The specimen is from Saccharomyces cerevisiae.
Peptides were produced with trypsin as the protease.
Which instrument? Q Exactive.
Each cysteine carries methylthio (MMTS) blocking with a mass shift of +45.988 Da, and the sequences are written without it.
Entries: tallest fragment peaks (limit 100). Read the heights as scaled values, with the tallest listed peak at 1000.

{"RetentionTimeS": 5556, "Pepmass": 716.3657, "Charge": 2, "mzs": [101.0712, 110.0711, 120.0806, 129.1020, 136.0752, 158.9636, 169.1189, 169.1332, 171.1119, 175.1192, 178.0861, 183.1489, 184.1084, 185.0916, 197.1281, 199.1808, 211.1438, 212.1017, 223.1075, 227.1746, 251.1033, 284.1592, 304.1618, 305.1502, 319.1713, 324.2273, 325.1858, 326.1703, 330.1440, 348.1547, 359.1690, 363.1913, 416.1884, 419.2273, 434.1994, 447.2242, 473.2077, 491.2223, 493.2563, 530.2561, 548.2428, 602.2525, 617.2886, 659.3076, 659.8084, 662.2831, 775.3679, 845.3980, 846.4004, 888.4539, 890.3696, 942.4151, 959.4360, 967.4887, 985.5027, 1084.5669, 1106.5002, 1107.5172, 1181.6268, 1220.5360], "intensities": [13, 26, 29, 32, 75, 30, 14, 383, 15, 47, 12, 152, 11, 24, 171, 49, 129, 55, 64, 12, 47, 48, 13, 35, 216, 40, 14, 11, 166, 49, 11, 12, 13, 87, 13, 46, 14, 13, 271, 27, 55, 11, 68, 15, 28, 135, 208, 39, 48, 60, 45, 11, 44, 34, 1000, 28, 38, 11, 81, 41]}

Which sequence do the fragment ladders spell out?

Converting the precursor at m/z 716.3657 (2+) to neutral mass gives 1430.717 Da.

Start at 19.018 (water plus a proton) and follow the y series from the C-terminus:
y1 175.1192: +156.1014 = R
y3 319.1713: +144.0521 = a gap, perhaps G + S
y4 434.1994: +115.0281 = perhaps D
y5 491.2223: +57.0229 = G
y6 548.2428: +57.0205 = G
y7 662.2831: +114.0403 = N
y8 775.3679: +113.0848 = L/I
y9 888.4539: +113.0860 = L/I
y10 985.5027: +97.0488 = P
y11 1084.5669: +99.0642 = V
y12 1181.6268: +97.0599 = P
Mass difference, last y ion to MH+: 250.10 = a gap, perhaps S + Y

Beginning at a proton (1.007), read the b ions from the N-terminus:
b2 251.1033: +250.0960 = a gap, perhaps S + Y
b3 348.1547: +97.0514 = P
b4 447.2242: +99.0695 = V

Sequence with mass gaps: [250.0960 Da]PVPLLNGG[115.0281 Da][144.0521 Da]R. I and L are not distinguished.

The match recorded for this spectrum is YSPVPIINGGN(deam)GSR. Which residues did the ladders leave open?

- YS: calculated 250.095, observed 250.0960
- N(deam): calculated 115.027, observed 115.0281
- GS: calculated 144.053, observed 144.0521
Peptide mass: 1430.715 Da (calculated).

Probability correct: 0.99
Annotation: 136.0752 -> Y immonium, 169.1332 -> PV-CO internal, 175.1192 -> y1, 183.1489 -> PI-CO internal, 185.0916 -> SP internal, 197.1281 -> PV internal, 199.1808 -> II-CO internal, 211.1438 -> PI internal, 223.1075 -> a2, 227.1746 -> II internal, 251.1033 -> b2, 284.1592 -> SPV internal, 319.1713 -> y3, 324.2273 -> PII internal, 330.1440 -> b3-H2O, 348.1547 -> b3, 416.1884 -> y4-H2O, 419.2273 -> a4, 434.1994 -> y4, 447.2242 -> b4, 473.2077 -> y5-H2O, 491.2223 -> y5, 493.2563 -> y10++, 548.2428 -> y6, 662.2831 -> y7, 775.3679 -> y8, 888.4539 -> y9, 967.4887 -> y10-H2O, 985.5027 -> y10, 1084.5669 -> y11, 1181.6268 -> y12